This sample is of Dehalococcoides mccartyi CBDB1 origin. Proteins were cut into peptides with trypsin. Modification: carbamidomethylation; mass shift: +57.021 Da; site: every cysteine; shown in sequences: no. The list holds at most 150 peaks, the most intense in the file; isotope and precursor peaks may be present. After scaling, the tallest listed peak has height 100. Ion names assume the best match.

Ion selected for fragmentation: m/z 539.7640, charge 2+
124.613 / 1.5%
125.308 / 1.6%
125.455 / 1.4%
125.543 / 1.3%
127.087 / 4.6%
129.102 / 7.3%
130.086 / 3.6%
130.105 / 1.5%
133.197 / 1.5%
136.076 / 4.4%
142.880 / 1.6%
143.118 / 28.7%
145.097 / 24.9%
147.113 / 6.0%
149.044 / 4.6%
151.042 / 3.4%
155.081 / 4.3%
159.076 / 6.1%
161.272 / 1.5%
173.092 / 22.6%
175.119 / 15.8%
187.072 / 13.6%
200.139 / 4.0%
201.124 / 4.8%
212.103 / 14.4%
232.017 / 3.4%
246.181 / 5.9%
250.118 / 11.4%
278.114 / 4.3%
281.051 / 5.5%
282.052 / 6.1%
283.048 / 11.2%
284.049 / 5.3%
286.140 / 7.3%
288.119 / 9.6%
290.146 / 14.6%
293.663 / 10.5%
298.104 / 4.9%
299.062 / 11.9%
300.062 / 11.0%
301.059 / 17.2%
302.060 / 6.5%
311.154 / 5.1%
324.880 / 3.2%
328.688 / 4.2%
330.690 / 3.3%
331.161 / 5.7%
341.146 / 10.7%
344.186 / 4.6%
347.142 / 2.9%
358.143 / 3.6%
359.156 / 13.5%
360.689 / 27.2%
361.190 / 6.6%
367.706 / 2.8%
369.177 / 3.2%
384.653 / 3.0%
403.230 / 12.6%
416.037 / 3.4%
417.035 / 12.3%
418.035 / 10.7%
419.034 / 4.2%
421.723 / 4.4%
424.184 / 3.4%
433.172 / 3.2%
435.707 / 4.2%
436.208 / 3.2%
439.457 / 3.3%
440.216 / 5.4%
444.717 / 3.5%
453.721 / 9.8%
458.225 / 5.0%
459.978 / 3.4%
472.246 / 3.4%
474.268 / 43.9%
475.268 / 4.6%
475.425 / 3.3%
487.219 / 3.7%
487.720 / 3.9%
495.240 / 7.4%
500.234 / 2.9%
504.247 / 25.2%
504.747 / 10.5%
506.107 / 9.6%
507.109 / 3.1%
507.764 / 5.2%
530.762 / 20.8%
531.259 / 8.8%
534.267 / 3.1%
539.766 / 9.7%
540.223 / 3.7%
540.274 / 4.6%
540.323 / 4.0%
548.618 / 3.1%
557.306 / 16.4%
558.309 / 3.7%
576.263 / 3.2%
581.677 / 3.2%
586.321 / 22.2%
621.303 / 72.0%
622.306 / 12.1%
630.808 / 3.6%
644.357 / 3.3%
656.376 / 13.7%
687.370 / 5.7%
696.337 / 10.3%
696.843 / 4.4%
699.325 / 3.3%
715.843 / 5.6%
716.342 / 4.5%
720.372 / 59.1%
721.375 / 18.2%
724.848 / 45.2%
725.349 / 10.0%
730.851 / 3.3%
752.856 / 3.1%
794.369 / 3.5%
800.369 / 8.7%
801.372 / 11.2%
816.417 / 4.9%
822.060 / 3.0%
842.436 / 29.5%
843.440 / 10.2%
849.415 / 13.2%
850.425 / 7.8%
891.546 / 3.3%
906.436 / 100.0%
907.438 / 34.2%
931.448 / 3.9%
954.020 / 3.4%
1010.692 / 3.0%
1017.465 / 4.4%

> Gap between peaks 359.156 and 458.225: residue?
The step is 99.069; valine (V) has residue mass 99.068 and matches it.

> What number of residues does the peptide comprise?
Peptide length = 10 residues.

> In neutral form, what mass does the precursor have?
Evaluating 2 × (m/z − 1.00728) gives 1077.513 Da.

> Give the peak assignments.
175.119 y1
290.146 y2
403.230 y3
474.268 y4
621.303 y5
311.154 y5^2
720.372 y6
360.689 y6^2
849.415 y7
906.436 y8
453.721 y8^2
504.247 y9^2
173.092 b2
359.156 b4
458.225 b5
557.306 y5-CH4SO
656.376 y6-CH4SO
328.688 y6-CH4SO^2
842.436 y8-CH4SO
421.723 y8-CH4SO^2
444.717 y8-H2O^2
472.246 y9-CH4SO^2
495.240 y9-H2O^2
155.081 b2-H2O
212.103 b3-H2O
341.146 b4-H2O
440.216 b5-H2O
145.097 a2
331.161 a4
507.764 precursor-CH4SO^2
530.762 precursor-H2O^2
539.766 precursor^2
159.076 internal TG
187.072 internal GE
286.140 internal GEV
288.119 internal TGE
433.172 internal GEVM(+15.99)
361.190 y6^2 isotope
475.268 y4 isotope
504.747 y9^2 isotope
531.259 precursor-H2O^2 isotope
558.309 y5-CH4SO isotope
622.306 y5 isotope
721.375 y6 isotope
843.440 y8-CH4SO isotope
850.425 y7 isotope
907.438 y8 isotope

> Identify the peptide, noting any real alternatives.
ATGEVM(+15.99)AIDR (confident, 99%)

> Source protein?
Carbamoyl phosphate synthase large chain (carB, A0A916KMT1), residues 385 to 394.

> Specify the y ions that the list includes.
y1, y2, y3, y4, y5, y6, y7, y8 and y9.